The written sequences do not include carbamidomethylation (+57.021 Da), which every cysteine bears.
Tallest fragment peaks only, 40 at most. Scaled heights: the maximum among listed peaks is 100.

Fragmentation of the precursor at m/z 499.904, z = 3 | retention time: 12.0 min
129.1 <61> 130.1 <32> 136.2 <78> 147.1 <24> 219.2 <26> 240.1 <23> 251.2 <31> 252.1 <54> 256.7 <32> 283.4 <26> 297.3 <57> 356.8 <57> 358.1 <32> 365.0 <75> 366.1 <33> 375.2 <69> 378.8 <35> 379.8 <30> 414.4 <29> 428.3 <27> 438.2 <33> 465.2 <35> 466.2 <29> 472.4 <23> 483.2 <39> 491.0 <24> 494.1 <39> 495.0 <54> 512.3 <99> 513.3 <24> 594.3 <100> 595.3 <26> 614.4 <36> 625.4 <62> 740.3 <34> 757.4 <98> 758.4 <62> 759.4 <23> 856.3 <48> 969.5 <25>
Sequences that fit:
#1 QGCHQYVIHNNK: 90%
Calculated monoisotopic mass: 1496.6943 Da
Protein: Insulin receptor (INSR, P06213)
Position in protein: 299-310
Neutral mass: 1496.690 Da
Order not shown by the fragments: Q1-H4, Q5-V7
Fragment ions:
129.1 <61>[y1-H2O] 130.1 <32>[unknown] 136.2 <78>[imm(Y)] 147.1 <24>[y1] 219.2 <26>[unknown] 240.1 <23>[unknown] 251.2 <31>[unknown] 252.1 <54>[unknown] 256.7 <32>[y4++] 283.4 <26>[unknown] 297.3 <57>[unknown] 356.8 <57>[unknown] 358.1 <32>[unknown] 365.0 <75>[unknown] 366.1 <33>[unknown] 375.2 <69>[y3] 378.8 <35>[unknown] 379.8 <30>[unknown] 414.4 <29>[unknown] 428.3 <27>[b7-H2O++] 438.2 <33>[unknown] 465.2 <35>[unknown] 466.2 <29>[unknown] 472.4 <23>[unknown] 483.2 <39>[b4] 491.0 <24>[unknown] 494.1 <39>[unknown] 495.0 <54>[unknown] 512.3 <99>[y4] 513.3 <24>[y4 M+1] 594.3 <100>[unknown] 595.3 <26>[unknown] 614.4 <36>[unknown] 625.4 <62>[y5] 740.3 <34>[unknown] 757.4 <98>[unknown] 758.4 <62>[unknown] 759.4 <23>[unknown] 856.3 <48>[unknown] 969.5 <25>[unknown]

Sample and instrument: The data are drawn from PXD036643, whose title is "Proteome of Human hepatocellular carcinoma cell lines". Sample from Homo sapiens. Conditions of this sample: run type: fraction series; strain: HCCLM3; material: cultured cells; health: hepatocellular carcinoma; medium: DMEM with 10% fetal bovine serum; extract: whole-cell lysate tryptic peptides, high-pH reversed-phase fractionated; fraction: 3. Digestion was done with trypsin. Instrument: Q Exactive HF, HCD. Fragment tolerance: 0.5 m/z.